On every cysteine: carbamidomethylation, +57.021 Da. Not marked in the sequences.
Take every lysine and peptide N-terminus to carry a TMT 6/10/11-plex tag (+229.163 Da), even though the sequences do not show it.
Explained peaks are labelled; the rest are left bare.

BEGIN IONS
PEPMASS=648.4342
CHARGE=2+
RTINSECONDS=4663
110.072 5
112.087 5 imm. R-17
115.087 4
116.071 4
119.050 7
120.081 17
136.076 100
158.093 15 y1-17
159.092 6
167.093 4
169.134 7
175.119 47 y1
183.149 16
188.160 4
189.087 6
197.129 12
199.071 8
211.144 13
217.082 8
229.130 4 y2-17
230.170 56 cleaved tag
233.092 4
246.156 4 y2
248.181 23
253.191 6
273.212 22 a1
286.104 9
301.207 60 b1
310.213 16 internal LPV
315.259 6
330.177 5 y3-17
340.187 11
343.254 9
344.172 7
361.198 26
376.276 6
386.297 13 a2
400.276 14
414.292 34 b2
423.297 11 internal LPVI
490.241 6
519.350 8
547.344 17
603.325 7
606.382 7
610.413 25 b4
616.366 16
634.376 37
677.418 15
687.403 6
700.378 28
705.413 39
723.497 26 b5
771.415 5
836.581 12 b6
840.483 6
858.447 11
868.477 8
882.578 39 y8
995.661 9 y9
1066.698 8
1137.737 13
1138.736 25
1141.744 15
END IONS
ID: ALPVILLTAR
Conf.: firm, 99%
Competing matches: none
Modified residues: only the fixed ones; Formula: C58[13C]4H111N14[15N]O14; Theoretical neutral mass: 1294.8539 Da; Precursor error: -0.1 ppm; Matched intensity: 39%; Backbone bonds with an ion: 7 of 9; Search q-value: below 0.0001; Measured neutral mass: 1294.854 Da; Order not shown by the fragments: P3-V4, L7-T8
Probable co-eluting peptide: LGFSAYSESAPLEWR, charge 3, m/z 648.00; its peaks: y2 361.20, b2 400.28, y3 490.24, b3 547.34, y4 603.33, b4 634.38, y5 700.38, b5 705.41, y6 771.42, y7 858.45, b6 868.48

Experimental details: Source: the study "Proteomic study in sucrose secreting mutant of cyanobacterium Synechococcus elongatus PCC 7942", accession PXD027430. Sample source (organism): Synechococcus elongatus PCC 7942 = FACHB-805. Proteomic analysis of a Synechococcus elongatus PCC 7942 strain engineered for inducible sucrose secretion, to see how sucrose export changes the proteome. Samples were TMT-labelled and pooled, so the single run holds several conditions mixed together. Sample conditions: strain: PCC 7942. Proteolysis was carried out with trypsin. Mass spectrometer used: Q Exactive HF.